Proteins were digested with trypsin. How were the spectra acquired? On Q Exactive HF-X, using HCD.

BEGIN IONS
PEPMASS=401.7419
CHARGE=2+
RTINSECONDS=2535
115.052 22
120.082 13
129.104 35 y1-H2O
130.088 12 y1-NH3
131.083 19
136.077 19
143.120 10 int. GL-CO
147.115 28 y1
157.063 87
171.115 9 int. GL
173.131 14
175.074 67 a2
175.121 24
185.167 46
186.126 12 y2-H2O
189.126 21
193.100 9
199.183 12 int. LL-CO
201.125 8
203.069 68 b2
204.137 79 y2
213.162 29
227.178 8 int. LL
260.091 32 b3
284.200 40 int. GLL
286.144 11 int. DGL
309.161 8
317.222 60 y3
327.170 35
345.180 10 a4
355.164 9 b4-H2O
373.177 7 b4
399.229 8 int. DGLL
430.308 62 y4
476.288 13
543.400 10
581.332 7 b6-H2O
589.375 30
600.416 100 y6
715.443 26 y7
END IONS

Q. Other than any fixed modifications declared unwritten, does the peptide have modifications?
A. No modifications to list.

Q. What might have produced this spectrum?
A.
1. SDGLLLGK | 99%

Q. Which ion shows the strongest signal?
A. m/z: 600.416 | Ion: y6 | Description: the last 6 residues (GLLLGK), charge 1+

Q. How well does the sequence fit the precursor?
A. Referenced to the computed m/z of 401.7371, the error is +12.0 ppm.